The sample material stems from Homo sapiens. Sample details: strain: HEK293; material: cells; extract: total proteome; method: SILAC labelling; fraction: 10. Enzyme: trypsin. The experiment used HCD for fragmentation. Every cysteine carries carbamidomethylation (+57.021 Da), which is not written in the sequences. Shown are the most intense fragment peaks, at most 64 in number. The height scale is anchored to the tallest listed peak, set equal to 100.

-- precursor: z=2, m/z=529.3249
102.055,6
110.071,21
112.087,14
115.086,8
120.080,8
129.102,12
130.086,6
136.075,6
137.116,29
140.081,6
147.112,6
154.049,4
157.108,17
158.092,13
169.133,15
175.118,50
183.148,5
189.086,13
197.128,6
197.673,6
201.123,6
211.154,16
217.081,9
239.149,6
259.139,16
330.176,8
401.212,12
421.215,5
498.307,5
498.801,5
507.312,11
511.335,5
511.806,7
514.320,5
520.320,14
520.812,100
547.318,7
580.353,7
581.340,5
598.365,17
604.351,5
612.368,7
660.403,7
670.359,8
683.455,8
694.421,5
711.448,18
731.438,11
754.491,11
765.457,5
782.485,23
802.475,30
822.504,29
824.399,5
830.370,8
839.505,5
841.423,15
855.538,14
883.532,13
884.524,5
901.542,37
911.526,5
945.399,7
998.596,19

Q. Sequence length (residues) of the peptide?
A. 10 residues in total.

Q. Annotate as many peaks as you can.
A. 175.118 is y1, 547.318 is y5, 660.403 is y6, 731.438 is y7, 802.475 is y8, 901.542 is y9, 511.335 is b5, 598.365 is b6, 711.448 is b7, 782.485 is b8, 883.532 is b9, 157.108 is y1-H2O, 158.092 is y1-NH3, 259.139 is y2-NH3, 330.176 is y3-NH3, 884.524 is y9-NH3, 239.149 is b2-NH3, 580.353 is b6-H2O, 581.340 is b6-NH3, 694.421 is b7-NH3, 765.457 is b8-NH3, 683.455 is a7, 754.491 is a8, 855.538 is a9, 520.320 is precursor-H2O++, 520.812 is precursor-NH3++, 201.123 is int(IS), 112.087 is immonium R-NH3

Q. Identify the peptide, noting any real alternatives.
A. RVAAISLATR
Posterior probability: 99%

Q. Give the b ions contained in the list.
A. b5, b6, b7, b8 and b9.

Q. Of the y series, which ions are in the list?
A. y1, y5, y6, y7, y8 and y9.

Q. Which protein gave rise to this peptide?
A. ATP-dependent RNA helicase DHX33 (DHX33, Q9H6R0), residues 129 to 138.

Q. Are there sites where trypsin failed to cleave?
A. Count: 1. Location: after R1.